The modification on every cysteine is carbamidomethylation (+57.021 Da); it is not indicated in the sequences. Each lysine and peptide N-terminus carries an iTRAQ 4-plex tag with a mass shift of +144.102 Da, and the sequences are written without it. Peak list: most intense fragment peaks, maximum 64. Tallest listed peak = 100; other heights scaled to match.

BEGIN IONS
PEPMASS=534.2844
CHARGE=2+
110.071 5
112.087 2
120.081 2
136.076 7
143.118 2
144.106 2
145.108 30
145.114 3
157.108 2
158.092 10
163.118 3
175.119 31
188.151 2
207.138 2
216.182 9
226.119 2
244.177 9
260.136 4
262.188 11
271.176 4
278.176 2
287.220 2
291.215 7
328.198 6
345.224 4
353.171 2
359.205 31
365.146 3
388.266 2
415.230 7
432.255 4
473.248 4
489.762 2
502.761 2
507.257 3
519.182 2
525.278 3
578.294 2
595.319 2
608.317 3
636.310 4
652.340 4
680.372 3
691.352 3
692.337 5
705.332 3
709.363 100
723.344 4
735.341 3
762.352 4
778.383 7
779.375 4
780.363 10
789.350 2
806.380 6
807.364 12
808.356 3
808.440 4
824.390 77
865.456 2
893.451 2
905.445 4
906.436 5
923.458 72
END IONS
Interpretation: VN[Deamidated]GGYSGLR
Posterior probability: 99%
Formula: C43[13C]3H74N13[15N]O15
Mass error: +1.3 ppm
Intensity explained: 71%
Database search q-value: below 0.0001
Observed mass: 1066.554 Da
Order not fixed by the main ion series: none
Peaks accounted for: 112.09 imm R-NH3, 136.08 imm Y, 145.11 whole tag, 157.11 y1-H2O, 158.09 y1-NH3, 175.12 y1, 216.18 a1, 244.18 b1, 271.18 y2-NH3, 328.20 y3-NH3, 345.22 y3, 359.21 b2, 365.15 int. GGYS, 415.23 y4-NH3, 432.26 y4, 473.25 b4, 525.28 prec-H2O++, 578.29 y5-NH3, 595.32 y5, 608.32 a5, 636.31 b5, 652.34 y6, 691.35 y7-H2O, 692.34 y7-NH3, 705.33 b6-H2O, 709.36 y7, 723.34 b6, 762.35 b7-H2O, 780.36 b7, 806.38 y8-H2O, 807.36 y8-NH3, 824.39 y8, 865.46 a8, 893.45 b8

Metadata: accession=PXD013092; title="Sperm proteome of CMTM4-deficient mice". Taxon: Mus musculus. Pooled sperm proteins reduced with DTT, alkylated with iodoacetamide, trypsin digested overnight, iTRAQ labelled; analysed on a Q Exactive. Cleavage enzyme: trypsin. MS instrument: Q Exactive.